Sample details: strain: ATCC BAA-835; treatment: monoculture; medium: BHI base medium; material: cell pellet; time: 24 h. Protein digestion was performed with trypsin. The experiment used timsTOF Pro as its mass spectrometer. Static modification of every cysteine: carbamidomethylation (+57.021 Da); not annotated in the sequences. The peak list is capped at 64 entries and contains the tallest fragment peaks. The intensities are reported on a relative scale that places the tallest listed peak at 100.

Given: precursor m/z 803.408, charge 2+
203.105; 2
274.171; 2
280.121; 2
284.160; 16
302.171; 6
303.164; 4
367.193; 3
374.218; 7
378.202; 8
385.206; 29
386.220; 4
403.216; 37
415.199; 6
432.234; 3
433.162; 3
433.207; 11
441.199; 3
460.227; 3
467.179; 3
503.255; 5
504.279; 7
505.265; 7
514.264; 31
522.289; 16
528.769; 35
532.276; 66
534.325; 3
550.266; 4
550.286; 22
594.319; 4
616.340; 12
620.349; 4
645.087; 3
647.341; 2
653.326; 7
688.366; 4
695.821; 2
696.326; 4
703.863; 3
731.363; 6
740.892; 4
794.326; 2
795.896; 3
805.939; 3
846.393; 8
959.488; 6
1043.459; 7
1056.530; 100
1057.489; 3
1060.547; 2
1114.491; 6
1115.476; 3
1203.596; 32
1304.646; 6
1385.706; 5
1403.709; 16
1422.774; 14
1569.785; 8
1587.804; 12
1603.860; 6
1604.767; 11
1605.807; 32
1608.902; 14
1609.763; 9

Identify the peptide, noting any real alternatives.
1. TTVTFPLDDLEQAR: confident, 99%

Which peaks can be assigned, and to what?
374.218 -> y3; 503.255 -> y4; 616.340 -> y5; 731.363 -> y6; 846.393 -> y7; 959.488 -> y8; 1056.530 -> y9; 528.769 -> y9 2+; 1203.596 -> y10; 1304.646 -> y11; 1403.709 -> y12; 203.105 -> b2; 302.171 -> b3; 403.216 -> b4; 550.286 -> b5; 647.341 -> b6; 1385.706 -> y12-H2O; 284.160 -> b3-H2O; 385.206 -> b4-H2O; 532.276 -> b5-H2O; 274.171 -> a3; 522.289 -> a5; 1605.807 -> precursor; 441.199 -> internal PLDD

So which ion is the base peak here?
m/z 1056.530 = y9; the last 9 residues (PLDDLEQAR), charge 1+.

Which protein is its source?
Uncharacterized protein (Amuc_1945, B2UNP2), residues 367 to 380.

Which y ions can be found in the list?
y3, y4, y5, y6, y7, y8, y9, y10, y11 and y12.

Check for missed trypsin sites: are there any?
The peptide contains none.